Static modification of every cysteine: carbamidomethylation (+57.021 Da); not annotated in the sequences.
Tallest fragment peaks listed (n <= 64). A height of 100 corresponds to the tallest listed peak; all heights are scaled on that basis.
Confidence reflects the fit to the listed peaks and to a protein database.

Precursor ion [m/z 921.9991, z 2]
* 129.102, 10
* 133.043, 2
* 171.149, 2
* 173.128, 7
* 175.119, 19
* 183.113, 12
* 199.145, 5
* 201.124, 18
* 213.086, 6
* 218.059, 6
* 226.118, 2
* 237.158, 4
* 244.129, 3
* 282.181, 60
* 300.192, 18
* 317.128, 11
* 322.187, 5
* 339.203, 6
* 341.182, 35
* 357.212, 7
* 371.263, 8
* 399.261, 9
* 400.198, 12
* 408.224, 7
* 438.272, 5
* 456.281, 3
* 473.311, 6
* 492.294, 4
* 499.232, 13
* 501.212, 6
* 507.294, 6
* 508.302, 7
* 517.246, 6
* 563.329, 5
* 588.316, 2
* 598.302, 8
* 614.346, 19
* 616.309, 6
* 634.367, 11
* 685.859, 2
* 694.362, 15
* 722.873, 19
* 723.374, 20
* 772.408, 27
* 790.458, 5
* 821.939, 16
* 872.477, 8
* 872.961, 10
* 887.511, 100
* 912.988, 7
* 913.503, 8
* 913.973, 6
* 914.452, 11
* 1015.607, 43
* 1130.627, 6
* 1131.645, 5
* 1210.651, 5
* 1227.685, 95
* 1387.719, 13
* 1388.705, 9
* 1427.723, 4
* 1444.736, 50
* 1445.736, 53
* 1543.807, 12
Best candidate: VTVVGCPDKPGVAAAVFR, probability 0.99
Modifications: only the fixed ones | Monoisotopic mass: 1841.9822 Da | Error: +0.8 ppm | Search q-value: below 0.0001 | Stretches of unproven order: V1-T2, G11-V12, A15-V16
Annotated peaks:
* 129.102, 10 ?
* 133.043, 2 C(cam) immonium
* 171.149, 2 int. VV-CO
* 173.128, 7 a2+
* 175.119, 19 y1+
* 183.113, 12 b2-H2O+
* 199.145, 5 int. VV
* 201.124, 18 b2+
* 213.086, 6 int. PD
* 218.059, 6 int. GC
* 226.118, 2 ?
* 237.158, 4 ?
* 244.129, 3 int. DK
* 282.181, 60 b3-H2O+
* 300.192, 18 b3+
* 317.128, 11 int. VGC
* 322.187, 5 y2+
* 339.203, 6 ?
* 341.182, 35 int. PDK
* 357.212, 7 int. TVVG
* 371.263, 8 a4+
* 399.261, 9 b4+
* 400.198, 12 ?
* 408.224, 7 ?
* 438.272, 5 b5-H2O+
* 456.281, 3 b5+
* 473.311, 6 ?
* 492.294, 4 y4+
* 499.232, 13 ?
* 501.212, 6 int. CPDK
* 507.294, 6 ?
* 508.302, 7 y10++
* 517.246, 6 ?
* 563.329, 5 y5+
* 588.316, 2 a6+
* 598.302, 8 b6-H2O+
* 614.346, 19 y12++
* 616.309, 6 b6+
* 634.367, 11 y6+
* 685.859, 2 ?
* 694.362, 15 y13++
* 722.873, 19 y14++
* 723.374, 20 y14++ isotope
* 772.408, 27 y15++
* 790.458, 5 y8+
* 821.939, 16 y16++
* 872.477, 8 ?
* 872.961, 10 ?
* 887.511, 100 y9+
* 912.988, 7 p-H2O++
* 913.503, 8 ?
* 913.973, 6 ?
* 914.452, 11 ?
* 1015.607, 43 y10+
* 1130.627, 6 y11+
* 1131.645, 5 ?
* 1210.651, 5 y12-NH3+
* 1227.685, 95 y12+
* 1387.719, 13 y13+
* 1388.705, 9 ?
* 1427.723, 4 y14-NH3+
* 1444.736, 50 y14+
* 1445.736, 53 y14+ isotope
* 1543.807, 12 y15+

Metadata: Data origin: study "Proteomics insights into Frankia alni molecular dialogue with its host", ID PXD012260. Organism(s): Frankia alni ACN14a. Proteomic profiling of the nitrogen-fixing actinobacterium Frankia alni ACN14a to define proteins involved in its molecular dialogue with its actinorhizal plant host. Sample conditions: strain: ACN14a. The protein sample was treated with trypsin for digestion. Acquired on Q Exactive.